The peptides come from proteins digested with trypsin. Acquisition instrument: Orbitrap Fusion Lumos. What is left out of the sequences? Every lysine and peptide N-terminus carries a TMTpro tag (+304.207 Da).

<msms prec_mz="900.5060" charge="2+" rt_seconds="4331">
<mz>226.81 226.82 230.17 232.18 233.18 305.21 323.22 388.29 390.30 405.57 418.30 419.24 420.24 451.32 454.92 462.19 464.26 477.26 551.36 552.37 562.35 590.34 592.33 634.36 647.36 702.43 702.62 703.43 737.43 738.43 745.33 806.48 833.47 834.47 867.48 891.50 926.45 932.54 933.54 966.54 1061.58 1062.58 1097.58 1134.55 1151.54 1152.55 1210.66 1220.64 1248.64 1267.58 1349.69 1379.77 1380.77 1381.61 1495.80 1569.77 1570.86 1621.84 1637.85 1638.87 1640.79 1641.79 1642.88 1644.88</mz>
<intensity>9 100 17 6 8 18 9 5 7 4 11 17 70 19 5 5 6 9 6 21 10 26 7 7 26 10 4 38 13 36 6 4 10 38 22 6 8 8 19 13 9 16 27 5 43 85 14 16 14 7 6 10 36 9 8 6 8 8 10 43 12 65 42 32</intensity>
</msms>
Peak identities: y1 +K 451.32, y2 +T 552.37, y4 +GE 738.43, y5 +E 867.48, y6 +V 966.54, y7 +M 1097.58, y8 +L 1210.66, y10 +GL 1380.77, b1 +N[Deamidated] 420.24, b2 +G 477.26, b3 +L 590.34, b4 +L 703.43, b5 +M 834.47, b6 +V 933.54, b7 +E 1062.58, b9 +GE 1248.64, b10 +T 1349.69, a3 562.35, parent-H2O^2 891.50, intact tag 305.21
Suggested sequence: N[Deamidated]GLLMVEGETK (confidence 99%)
PTMs: deamidation on N1 | Calculated mass: 1798.9996 Da | Precursor error: -1.2 ppm | Matched intensity: 38% | Bond coverage: 9 of 10 | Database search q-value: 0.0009 | Protein match: Polyribonucleotide nucleotidyltransferase (pnp, Q6MMS2) | Residues: 181-191 | Protein's organism: Bdellovibrio bacteriovorus